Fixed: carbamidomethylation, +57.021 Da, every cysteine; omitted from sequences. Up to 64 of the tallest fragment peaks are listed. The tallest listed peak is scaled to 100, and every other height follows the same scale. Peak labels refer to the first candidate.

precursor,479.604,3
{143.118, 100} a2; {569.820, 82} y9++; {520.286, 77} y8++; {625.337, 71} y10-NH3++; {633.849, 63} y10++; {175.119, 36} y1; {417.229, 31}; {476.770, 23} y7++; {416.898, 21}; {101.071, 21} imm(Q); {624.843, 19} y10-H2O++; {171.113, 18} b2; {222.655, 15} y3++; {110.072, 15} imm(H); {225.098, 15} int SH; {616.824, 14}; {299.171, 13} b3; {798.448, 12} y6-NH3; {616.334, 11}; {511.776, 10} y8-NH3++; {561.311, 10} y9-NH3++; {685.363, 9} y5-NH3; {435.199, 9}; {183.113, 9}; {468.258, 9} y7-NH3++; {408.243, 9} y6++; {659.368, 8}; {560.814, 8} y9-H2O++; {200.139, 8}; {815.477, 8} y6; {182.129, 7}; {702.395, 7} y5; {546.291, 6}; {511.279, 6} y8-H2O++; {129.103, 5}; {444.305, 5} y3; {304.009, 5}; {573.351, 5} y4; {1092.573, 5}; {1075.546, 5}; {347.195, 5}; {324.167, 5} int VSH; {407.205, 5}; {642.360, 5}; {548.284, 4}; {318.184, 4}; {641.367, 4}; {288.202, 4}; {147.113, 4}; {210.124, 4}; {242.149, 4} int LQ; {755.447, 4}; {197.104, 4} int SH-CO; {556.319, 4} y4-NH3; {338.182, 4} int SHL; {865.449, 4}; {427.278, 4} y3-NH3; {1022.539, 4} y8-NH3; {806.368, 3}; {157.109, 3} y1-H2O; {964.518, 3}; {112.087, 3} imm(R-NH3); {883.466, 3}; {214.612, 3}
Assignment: GLQVSHLEELRR [99%]
Mods: none
Chemical formula: C61H105N21O19
Monoisotopic mass: 1435.7896 Da
Intensity explained: 77%
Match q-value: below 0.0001
Protein: Large ribosomal subunit protein uL10 (rplJ, A0AAI8MNP3)
Protein's organism: Helicobacter cinaedi
Neutral mass: 1435.790 Da

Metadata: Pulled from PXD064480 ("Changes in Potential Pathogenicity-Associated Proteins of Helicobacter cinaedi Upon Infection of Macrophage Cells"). Organism(s): Helicobacter cinaedi CCUG 18818 = ATCC BAA-847. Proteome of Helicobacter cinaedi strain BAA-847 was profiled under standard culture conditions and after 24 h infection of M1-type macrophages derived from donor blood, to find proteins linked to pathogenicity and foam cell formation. Experimental condition: strain: ATCC BAA-847. Digested with trypsin. The mass spectrometer was Q Exactive HF.